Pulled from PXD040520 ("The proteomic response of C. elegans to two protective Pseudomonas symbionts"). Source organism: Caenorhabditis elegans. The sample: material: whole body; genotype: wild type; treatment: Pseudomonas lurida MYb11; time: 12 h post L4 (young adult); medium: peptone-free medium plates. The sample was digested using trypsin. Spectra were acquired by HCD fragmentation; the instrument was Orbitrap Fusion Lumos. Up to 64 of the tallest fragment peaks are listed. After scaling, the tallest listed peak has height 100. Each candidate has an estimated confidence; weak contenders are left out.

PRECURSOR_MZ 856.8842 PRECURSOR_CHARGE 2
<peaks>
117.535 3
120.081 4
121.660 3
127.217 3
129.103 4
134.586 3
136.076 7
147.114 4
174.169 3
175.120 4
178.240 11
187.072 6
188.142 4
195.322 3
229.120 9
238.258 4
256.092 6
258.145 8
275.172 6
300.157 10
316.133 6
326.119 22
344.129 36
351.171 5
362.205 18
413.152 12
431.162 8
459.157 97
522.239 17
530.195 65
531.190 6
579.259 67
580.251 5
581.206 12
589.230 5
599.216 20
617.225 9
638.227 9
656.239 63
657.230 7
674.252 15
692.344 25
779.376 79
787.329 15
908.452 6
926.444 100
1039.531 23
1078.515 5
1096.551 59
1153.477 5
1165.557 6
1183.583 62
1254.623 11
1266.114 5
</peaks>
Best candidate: C[+39.9949]SLDASGLFSLGC[+57.0215]SQK - 70%
Precursor neutral mass: 1711.754 Da
Ions assigned: 120.081 -> imm(F) | 129.103 -> y1-H2O | 147.114 -> y1 | 187.072 -> int(DA) | 229.120 -> int(LD) | 258.145 -> y2-NH3 | 275.172 -> y2 | 300.157 -> int(LDA) | 316.133 -> a3 | 326.119 -> b3-H2O | 344.129 -> b3 | 362.205 -> y3 | 431.162 -> a4 | 459.157 -> b4 | 522.239 -> y4 | 530.195 -> b5 | 579.259 -> y5 | 589.230 -> a6 | 599.216 -> b6-H2O | 617.225 -> b6 | 656.239 -> b7-H2O | 674.252 -> b7 | 692.344 -> y6 | 779.376 -> y7 | 787.329 -> b8 | 926.444 -> y8 | 1039.531 -> y9 | 1096.551 -> y10 | 1183.583 -> y11 | 1254.623 -> y12